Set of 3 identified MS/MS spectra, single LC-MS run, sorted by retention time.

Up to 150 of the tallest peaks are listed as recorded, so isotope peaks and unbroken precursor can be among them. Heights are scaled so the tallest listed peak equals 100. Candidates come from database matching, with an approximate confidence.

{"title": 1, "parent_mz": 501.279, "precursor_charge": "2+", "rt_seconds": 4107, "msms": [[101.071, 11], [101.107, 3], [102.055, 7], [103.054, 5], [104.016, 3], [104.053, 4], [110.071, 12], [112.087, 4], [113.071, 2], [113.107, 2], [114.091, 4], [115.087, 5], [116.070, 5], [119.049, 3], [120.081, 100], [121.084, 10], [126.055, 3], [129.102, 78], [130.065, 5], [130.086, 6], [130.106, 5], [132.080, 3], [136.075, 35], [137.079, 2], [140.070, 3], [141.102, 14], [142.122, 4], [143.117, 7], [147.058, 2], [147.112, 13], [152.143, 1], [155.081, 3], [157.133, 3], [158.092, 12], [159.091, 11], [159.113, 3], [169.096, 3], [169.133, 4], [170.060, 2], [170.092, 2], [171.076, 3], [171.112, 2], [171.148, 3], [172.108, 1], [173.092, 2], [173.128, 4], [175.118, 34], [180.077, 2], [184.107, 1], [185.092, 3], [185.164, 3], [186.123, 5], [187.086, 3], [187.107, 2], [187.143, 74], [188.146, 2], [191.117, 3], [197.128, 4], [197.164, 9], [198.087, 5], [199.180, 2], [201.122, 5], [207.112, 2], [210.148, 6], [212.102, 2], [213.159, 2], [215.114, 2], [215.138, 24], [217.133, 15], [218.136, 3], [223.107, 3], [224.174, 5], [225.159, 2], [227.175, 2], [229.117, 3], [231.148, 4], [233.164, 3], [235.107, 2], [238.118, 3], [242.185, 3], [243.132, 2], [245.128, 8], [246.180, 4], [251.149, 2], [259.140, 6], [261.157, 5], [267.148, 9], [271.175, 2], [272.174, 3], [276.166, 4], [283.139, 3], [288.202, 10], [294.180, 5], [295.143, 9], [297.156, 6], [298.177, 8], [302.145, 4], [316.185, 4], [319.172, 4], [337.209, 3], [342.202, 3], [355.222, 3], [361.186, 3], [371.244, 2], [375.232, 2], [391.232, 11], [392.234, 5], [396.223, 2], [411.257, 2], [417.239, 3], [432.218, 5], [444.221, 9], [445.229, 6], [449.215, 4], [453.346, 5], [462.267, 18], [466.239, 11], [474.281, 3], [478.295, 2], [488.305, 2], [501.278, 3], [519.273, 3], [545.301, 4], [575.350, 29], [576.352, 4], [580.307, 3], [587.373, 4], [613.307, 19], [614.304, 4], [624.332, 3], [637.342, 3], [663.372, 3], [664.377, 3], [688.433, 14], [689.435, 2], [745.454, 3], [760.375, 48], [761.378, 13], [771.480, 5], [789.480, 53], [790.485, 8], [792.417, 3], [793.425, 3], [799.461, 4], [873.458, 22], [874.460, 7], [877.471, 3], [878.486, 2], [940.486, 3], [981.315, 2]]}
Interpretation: KLFFFSGR, probability 0.99
Identified fragments: 120.08 (imm(F)) | 760.38 (y6) | 175.12 (y1) | 873.46 (y7) | 613.31 (y5) | 761.38 (y6+i) | 158.09 (y1-NH3) | 466.24 (y4) | 121.08 (imm(F)+i) | 874.46 (y7+i) | 224.17 (b2-H2O) | 112.09 (imm(R-NH3)) | 319.17 (y3) | 302.15 (y3-NH3) | 449.22 (y4-NH3) | 101.11 (a1) | 342.20 (b5^2) | 501.28 (prec^2) | 242.19 (b2) | 225.16 (b2-NH3) | 215.11 (y2-NH3) | 371.24 (b3-H2O)

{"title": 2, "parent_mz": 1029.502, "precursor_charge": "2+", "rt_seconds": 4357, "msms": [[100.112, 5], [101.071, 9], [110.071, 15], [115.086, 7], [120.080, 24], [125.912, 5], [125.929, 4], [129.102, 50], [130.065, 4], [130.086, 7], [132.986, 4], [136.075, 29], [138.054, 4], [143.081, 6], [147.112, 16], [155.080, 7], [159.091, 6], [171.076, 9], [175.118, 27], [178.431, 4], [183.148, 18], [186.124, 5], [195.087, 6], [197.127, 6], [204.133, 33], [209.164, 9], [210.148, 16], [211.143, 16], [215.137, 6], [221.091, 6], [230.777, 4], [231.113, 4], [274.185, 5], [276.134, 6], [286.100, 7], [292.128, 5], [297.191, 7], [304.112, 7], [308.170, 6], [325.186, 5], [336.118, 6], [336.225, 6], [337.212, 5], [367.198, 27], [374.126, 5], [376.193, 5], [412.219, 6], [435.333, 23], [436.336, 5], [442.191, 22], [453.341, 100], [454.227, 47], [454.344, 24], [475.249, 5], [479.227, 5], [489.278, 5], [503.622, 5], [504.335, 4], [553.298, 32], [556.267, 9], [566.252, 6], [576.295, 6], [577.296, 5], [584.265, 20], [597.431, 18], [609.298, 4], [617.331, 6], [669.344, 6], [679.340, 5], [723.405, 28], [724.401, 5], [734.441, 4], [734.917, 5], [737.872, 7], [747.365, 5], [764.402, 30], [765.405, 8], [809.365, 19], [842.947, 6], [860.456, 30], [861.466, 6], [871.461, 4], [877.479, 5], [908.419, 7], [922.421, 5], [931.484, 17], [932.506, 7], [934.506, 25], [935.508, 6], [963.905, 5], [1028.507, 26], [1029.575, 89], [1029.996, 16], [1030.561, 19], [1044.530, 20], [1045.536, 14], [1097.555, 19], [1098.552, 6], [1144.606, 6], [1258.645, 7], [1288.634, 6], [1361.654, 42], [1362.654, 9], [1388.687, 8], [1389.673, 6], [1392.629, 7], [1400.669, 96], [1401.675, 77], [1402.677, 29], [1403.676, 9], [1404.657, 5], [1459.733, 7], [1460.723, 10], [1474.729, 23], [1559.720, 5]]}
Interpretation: GDSGGPLLCNNVAHGIVSYGK, probability 0.99
Identified fragments: 129.10 (y1-H2O) | 454.23 (y4) | 1361.65 (y13) | 204.13 (y2) | 553.30 (y5) | 860.46 (y8) | 136.08 (imm(Y)) | 723.41 (y7) | 367.20 (y3) | 1474.73 (y14) | 584.27 (b7) | 931.48 (y9) | 147.11 (y1) | 110.07 (imm(H)) | 556.27 (a7) | 1362.65 (y13+i) | 1258.65 (y12) | 130.09 (y1-NH3) | 1392.63 (b15) | 737.87 (y14^2) | 861.47 (y8+i) | 566.25 (b7-H2O) | 1144.61 (y11) | 842.95 (y16^2) | 308.17 (internal VAH) | 679.34 (b8-H2O) | 325.19 (internal GGPL) | 186.12 (y2-H2O) | 374.13 (b5) | 871.46 (y17^2)

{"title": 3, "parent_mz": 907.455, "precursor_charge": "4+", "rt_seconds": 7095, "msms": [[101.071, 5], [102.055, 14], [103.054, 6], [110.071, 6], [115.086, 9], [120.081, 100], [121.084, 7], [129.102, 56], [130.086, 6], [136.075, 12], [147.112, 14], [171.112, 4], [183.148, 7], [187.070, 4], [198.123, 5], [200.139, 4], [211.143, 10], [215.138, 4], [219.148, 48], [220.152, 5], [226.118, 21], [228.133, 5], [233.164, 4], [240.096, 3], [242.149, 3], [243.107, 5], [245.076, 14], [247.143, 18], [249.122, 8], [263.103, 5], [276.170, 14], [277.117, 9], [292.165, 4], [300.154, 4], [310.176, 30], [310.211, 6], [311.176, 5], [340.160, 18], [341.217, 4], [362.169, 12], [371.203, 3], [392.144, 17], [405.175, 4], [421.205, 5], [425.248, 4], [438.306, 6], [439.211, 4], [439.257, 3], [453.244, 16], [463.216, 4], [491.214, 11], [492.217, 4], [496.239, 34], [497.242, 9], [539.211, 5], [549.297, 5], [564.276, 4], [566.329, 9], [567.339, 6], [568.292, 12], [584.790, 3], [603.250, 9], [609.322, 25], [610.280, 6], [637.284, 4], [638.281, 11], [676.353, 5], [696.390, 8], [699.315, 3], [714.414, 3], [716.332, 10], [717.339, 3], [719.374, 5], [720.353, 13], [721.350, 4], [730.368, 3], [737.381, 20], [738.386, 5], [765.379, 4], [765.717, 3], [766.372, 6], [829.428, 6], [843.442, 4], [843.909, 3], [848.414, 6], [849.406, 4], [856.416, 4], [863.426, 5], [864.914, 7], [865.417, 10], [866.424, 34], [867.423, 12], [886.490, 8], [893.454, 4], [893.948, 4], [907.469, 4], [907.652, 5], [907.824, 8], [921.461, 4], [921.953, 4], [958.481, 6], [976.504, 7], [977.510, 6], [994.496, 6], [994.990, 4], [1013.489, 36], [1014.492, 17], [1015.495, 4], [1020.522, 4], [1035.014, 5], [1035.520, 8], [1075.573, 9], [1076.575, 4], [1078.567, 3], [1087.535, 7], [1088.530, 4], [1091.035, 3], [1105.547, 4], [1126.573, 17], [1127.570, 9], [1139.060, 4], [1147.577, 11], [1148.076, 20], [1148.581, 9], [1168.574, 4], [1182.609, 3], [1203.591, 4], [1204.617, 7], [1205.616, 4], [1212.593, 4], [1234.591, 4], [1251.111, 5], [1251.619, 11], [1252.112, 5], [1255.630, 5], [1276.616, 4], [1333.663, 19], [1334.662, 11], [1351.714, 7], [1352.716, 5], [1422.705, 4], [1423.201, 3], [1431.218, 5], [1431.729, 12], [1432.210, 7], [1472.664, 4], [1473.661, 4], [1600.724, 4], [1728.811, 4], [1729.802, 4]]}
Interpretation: VFDEFKPLVEEPQNLIKQNCELFEQLGEYK, probability 0.99
Identified fragments: 120.08 (imm(F)) | 129.10 (y1-H2O) | 219.15 (a2) | 1013.49 (y8) | 866.42 (y7) | 496.24 (y4) | 310.18 (y2) | 609.32 (y5) | 226.12 (internal PQ) | 737.38 (y6) | 1148.08 (y19^2+i) | 1333.66 (b11) | 340.16 (internal PQN) | 247.14 (b2) | 1126.57 (y9) | 1014.49 (y8+i) | 392.14 (internal FDE) | 453.24 (internal PQNL) | 102.06 (imm(E)) | 147.11 (y1) | 245.08 (internal DE) | 276.17 (internal FK) | 720.35 (y6-NH3) | 1431.73 (y24^2+i) | 136.08 (imm(Y)) | 568.29 (internal PLVEE) | 362.17 (b3) | 867.42 (y7+i) | 1147.58 (y19^2) | 1334.66 (b11+i) | 491.21 (b4) | 1251.62 (b21^2+i) | 638.28 (b5) | 211.14 (internal PL) | 865.42 (y14^2+i) | 1075.57 (b9) | 277.12 (internal EF) | 566.33 (internal PQNLI) | 1148.58 (y19^2+2i) | 1127.57 (y9+i) | 497.24 (y4+i) | 1035.52 (y17^2+i) | 249.12 (internal EF-CO) | 976.50 (b8) | 183.15 (internal PL-CO) | 1204.62 (b10) | 121.08 (imm(F)+i) | 864.91 (y14^2) | 438.31 (internal KPLV) | 610.28 (a5) | 848.41 (y7-H2O) | 977.51 (b8+i) | 130.09 (y1-NH3) | 766.37 (b6) | 310.21 (internal PLV) | 1431.22 (y24^2) | 1035.01 (y17^2) | 539.21 (internal FDEF) | 1255.63 (y10) | 719.37 (y6-H2O) | 263.10 (internal FD) | 101.07 (imm(Q)) | 863.43 (b7) | 738.39 (y6+i) | 421.21 (y3-H2O) | 220.15 (a2+i) | 228.13 (internal NL) | 1252.11 (b21^2+2i) | 311.18 (y2+i) | 1251.11 (b21^2) | 198.12 (internal PQ-CO) | 243.11 (internal QN) | 765.38 (y19^3) | 1472.66 (y12) | 463.22 (a4) | 300.15 (internal LGE) | 1139.06 (y19-NH3^2) | 1205.62 (b10+i) | 1076.58 (b9+i) | 1422.71 (y24-NH3^2) | 1203.59 (y20-NH3^2) | 341.22 (internal NLI) | 187.07 (internal GE) | 893.45 (b15^2) | 1728.81 (y14) | 405.18 (internal FEQ) | 893.95 (b15^2+i) | 1473.66 (y12+i) | 1600.72 (y13) | 492.22 (b4+i) | 1276.62 (y21^2) | 292.17 (y2-H2O) | 1729.80 (y14+i) | 439.21 (y3) | 1015.50 (y8+2i) | 921.46 (y15^2) | 200.14 (internal NL-CO) | 171.11 (internal LG) | 765.72 (y19^3+i) | 1423.20 (y24-NH3^2+i) | 371.20 (internal KQN) | 242.15 (internal QL)

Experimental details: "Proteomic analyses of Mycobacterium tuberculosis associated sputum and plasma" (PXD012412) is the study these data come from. Organisms in this study: Mycobacterium tuberculosis and Homo sapiens. Enzyme: trypsin. The instrument was Q Exactive, and the fragmentation method was HCD.